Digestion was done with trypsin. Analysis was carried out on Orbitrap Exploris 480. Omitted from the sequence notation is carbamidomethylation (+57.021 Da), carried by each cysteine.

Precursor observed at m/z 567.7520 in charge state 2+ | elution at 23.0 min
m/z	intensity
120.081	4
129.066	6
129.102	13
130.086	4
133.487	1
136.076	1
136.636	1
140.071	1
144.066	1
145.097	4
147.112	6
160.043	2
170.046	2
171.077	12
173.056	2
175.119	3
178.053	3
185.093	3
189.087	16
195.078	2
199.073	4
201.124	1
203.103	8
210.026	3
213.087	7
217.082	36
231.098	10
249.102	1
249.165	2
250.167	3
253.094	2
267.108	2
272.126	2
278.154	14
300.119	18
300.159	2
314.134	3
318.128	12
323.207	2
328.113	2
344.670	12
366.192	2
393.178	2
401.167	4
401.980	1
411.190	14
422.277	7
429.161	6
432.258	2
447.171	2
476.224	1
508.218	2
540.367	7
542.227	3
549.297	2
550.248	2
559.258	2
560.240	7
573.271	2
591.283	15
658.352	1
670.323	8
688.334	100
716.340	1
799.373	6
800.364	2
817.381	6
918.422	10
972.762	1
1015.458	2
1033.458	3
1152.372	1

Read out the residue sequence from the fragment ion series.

The precursor has m/z 567.7520 and charge 2+, which gives a neutral mass of 1133.489 Da.

The y ladder begins at 19.018 (water plus a proton) and is read from the C-terminus:
y1 147.112: +128.094 = K
y2 278.154: +131.042 = M
y3 393.178: +115.024 = D
y5 591.283: +198.105 = tentatively P + T, order unknown
y6 688.334: +97.051 = P
y7 817.381: +129.047 = E
y8 918.422: +101.041 = T
y9 1033.458: +115.036 = D
What is left from the last y ion to MH+: 101.04 = T

b series, read from the N-terminus, starting from a proton (1.007):
b2 217.082: +216.075 = tentatively D + T, or E + S, order unknown
b3 318.128: +101.046 = T
b4 447.171: +129.043 = E

Combined: TDTEP(198.105 Da)DMK. These steps give only the mass of each gap.

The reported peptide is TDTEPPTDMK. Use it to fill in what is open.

198.105: PT, 198.100 by calculation
Its calculated mass is 1133.491 Da, and the precursor gives 1133.489.

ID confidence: almost certain, 99%
Peak labels:
129.102: y1-H2O
130.086: y1-NH3
147.112: y1
189.087: a2
199.073: b2-H2O
203.103: int(TE-CO)
213.087: int(TE-H2O)
217.082: b2
231.098: int(TE)
278.154: y2
300.119: b3-H2O
314.134: int(PTD)
318.128: b3
344.670: y6²⁺
393.178: y3
411.190: int(PPTD)
429.161: b4-H2O
447.171: b4
476.224: y4-H2O
508.218: y9-H2O²⁺
542.227: int(PPTDM)
573.271: y5-H2O
591.283: y5
670.323: y6-H2O
688.334: y6
799.373: y7-H2O
800.364: y7-NH3
817.381: y7
918.422: y8
1033.458: y9